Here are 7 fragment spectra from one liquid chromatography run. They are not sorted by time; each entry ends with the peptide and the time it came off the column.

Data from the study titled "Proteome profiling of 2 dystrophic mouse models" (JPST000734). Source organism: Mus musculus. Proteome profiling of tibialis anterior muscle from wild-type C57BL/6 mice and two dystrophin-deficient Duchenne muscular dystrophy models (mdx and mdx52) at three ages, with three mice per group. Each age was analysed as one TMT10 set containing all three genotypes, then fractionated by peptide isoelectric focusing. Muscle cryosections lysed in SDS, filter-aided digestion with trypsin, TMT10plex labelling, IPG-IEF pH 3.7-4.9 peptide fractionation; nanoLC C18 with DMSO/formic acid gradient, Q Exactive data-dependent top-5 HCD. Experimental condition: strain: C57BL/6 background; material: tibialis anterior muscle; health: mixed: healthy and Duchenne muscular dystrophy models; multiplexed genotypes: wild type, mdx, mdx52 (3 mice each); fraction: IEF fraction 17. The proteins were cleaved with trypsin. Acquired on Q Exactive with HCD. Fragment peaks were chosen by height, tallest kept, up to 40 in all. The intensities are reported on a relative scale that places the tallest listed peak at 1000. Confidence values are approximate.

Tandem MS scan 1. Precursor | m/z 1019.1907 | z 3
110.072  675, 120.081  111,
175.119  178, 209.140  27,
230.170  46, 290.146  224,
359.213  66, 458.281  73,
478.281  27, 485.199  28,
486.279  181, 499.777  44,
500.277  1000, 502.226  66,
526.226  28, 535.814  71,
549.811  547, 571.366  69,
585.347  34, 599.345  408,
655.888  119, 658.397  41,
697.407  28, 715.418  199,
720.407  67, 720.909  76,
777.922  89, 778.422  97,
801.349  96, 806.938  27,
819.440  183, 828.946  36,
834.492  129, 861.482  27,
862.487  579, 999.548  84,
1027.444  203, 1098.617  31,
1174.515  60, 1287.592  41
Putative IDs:
#1 [TMT6plex]-EVLSGFHVVLEDTLLFPEGGGQPDDR | 99%
Peak assignments: 500.277 is b7(2+), 110.072 is immonium H, 862.487 is b6, 549.811 is b8(2+), 599.345 is b9(2+), 290.146 is y2, 1027.444 is y10, 715.418 is b5, 819.440 is b13-H2O(2+), 175.119 is y1, 834.492 is a6, 655.888 is b10(2+), 120.081 is immonium F, 778.422 is b12(2+) 13C, 801.349 is y8, 777.922 is b12(2+), 999.548 is b7, 720.909 is b11(2+) 13C, 458.281 is b2, 571.366 is b3, 720.407 is b11(2+), 502.226 is y4, 359.213 is b1, 1174.515 is y11, 230.170 is tag ion, 658.397 is b4, 1287.592 is y12, 1098.617 is b8, 697.407 is b5-H2O, 526.226 is PEGGGQ internal, 485.199 is y4-NH3
RT: 59.5 min

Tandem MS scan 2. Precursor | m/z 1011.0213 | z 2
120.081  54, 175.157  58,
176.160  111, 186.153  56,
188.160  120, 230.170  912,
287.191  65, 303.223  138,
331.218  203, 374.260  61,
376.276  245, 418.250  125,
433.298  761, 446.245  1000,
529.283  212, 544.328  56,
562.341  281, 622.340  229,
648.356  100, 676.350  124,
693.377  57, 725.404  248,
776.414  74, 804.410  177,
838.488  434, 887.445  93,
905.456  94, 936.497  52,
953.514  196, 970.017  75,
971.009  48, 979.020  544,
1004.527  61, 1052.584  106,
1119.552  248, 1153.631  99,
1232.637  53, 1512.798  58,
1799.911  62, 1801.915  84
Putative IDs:
#1 [TMT6plex]-TDM[Oxidation]FQTVDLYEGK[TMT6plex] | 99%
Peak assignments: 446.245 is b2, 230.170 is tag ion, 433.298 is y2, 979.020 is prec-CH4SO(2+), 838.488 is y5, 562.341 is y3, 725.404 is y4, 1119.552 is b8-CH4SO, 376.276 is y1, 529.283 is b3-CH4SO, 331.218 is b1, 953.514 is y6, 804.410 is b5-CH4SO, 303.223 is a1, 418.250 is a2, 676.350 is b4-CH4SO, 1052.584 is y7, 1153.631 is y8, 905.456 is b6-CH4SO, 1004.527 is b7-CH4SO, 544.328 is y3-H2O, 120.081 is immonium F, 1232.637 is b9-CH4SO, 936.497 is y6-NH3
RT: 48.9 min

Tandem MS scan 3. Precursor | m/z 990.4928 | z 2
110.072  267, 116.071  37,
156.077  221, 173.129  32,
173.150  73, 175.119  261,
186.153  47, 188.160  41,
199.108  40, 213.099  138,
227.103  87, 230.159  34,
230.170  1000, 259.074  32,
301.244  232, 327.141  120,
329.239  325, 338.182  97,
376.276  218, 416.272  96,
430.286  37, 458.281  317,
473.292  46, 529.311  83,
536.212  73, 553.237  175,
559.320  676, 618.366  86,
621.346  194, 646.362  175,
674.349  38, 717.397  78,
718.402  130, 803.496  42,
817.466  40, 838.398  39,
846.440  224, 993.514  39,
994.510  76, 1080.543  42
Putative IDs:
#1 [TMT6plex]-VSTEAEFSPEDSPSIR | 99%
Peak assignments: 230.170 is tag ion, 559.320 is y5, 329.239 is b1, 175.119 is y1, 301.244 is a1, 846.440 is b6, 646.362 is b4, 416.272 is b2, 618.366 is a4, 717.397 is b5, 1080.543 is b8, 993.514 is b7, 674.349 is y6
RT: 42.0 min

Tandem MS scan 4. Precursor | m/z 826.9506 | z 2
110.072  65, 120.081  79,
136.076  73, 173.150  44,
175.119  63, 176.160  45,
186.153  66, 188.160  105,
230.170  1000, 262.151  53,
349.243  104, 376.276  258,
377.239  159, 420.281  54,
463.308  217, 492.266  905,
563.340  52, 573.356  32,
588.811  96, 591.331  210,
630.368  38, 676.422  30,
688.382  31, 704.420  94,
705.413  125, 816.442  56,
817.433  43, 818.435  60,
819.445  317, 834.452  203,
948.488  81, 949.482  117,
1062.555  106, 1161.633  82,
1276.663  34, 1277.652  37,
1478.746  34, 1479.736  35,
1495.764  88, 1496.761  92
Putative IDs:
#1 [TMT6plex]-FDVLDENQSK[TMT6plex] | 99%
Peak assignments: 230.170 is tag ion, 492.266 is b2, 819.445 is b5, 376.276 is y1, 463.308 is y2, 591.331 is b3, 834.452 is y5, 377.239 is b1, 705.413 is y4, 949.482 is y6, 1062.555 is y7, 349.243 is a1, 704.420 is b4, 1161.633 is y8, 948.488 is b6, 120.081 is immonium F, 818.435 is prec-NH3(2+), 816.442 is y5-H2O, 563.340 is a3, 817.433 is y5-NH3, 1276.663 is y9, 573.356 is y3-H2O, 688.382 is y4-NH3, 676.422 is a4
RT: 47.5 min

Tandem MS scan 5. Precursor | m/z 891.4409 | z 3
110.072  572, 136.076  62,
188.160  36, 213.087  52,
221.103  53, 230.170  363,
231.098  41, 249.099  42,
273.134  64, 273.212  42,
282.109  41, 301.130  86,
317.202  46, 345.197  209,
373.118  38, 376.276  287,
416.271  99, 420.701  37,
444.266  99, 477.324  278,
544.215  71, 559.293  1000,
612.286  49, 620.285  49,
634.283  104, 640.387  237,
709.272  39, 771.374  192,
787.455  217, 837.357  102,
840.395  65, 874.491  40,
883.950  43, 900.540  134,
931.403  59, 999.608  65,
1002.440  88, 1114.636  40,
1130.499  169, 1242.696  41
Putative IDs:
#1 [TMT6plex]-DVDPDC[Carbamidomethyl]AQHYQDVLFYTK[TMT6plex] | 99%
Peak assignments: 559.293 is b3, 110.072 is immonium H, 230.170 is tag ion, 376.276 is y1, 477.324 is y2, 640.387 is y3, 787.455 is y4, 345.197 is b1, 771.374 is b5, 1130.499 is b8, 900.540 is y5, 634.283 is b9(2+), 837.357 is b12(2+), 444.266 is b2, 416.271 is a2, 1002.440 is b7, 301.130 is HY internal, 544.215 is HYQD internal, 999.608 is y6, 273.134 is HY-CO internal, 136.076 is immonium Y, 931.403 is b6, 213.087 is DP internal, 317.202 is a1, 1242.696 is y8, 1114.636 is y7, 709.272 is PDC[Carbamidomethyl]AQH internal, 373.118 is PDC[Carbamidomethyl] internal
RT: 50.2 min

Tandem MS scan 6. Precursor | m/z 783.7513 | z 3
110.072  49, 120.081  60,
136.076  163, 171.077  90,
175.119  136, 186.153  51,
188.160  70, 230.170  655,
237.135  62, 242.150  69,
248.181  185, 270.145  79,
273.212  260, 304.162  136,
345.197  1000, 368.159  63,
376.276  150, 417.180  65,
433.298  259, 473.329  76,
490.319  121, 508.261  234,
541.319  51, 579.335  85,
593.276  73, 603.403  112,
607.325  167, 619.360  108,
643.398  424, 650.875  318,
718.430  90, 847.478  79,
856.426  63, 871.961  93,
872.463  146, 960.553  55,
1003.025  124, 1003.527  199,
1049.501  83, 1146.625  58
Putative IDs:
#1 [TMT6plex]-DYVPTEDSPRLEVENK[TMT6plex] | 99%
Peak assignments: 345.197 is b1, 230.170 is tag ion, 650.875 is y9(2+), 508.261 is b2, 1003.527 is y15(2+) 13C, 607.325 is b3, 136.076 is immonium Y, 376.276 is y1, 872.463 is y13(2+) 13C, 1003.025 is y15(2+), 490.319 is y2, 619.360 is y3, 871.961 is y13(2+), 718.430 is y4, 579.335 is a3, 1049.501 is b7, 847.478 is y5, 960.553 is y6
RT: 40.6 min

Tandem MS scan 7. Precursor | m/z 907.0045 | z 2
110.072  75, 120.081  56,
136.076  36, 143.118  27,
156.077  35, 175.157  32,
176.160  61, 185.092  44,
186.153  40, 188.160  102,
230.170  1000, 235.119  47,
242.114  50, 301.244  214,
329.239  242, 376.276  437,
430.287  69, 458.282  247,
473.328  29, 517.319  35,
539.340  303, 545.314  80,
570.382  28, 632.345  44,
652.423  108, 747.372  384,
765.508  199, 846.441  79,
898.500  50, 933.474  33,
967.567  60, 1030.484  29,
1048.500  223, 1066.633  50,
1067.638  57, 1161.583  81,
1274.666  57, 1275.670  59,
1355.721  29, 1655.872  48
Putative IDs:
#1 [TMT6plex]-VESSDVSDLLYK[TMT6plex] | 99%
Peak assignments: 230.170 is tag ion, 376.276 is y1, 747.372 is b5, 539.340 is y2, 458.282 is b2, 329.239 is b1, 1048.500 is b8, 301.244 is a1, 765.508 is y4, 652.423 is y3, 1161.583 is b9, 545.314 is b3, 846.441 is b6, 430.287 is a2, 967.567 is y6, 1275.670 is b10 13C, 1274.666 is b10, 1067.638 is y7 13C, 1066.633 is y7, 632.345 is b4, 136.076 is immonium Y, 517.319 is a3, 933.474 is b7, 1355.721 is y10, 1030.484 is b8-H2O
RT: 52.1 min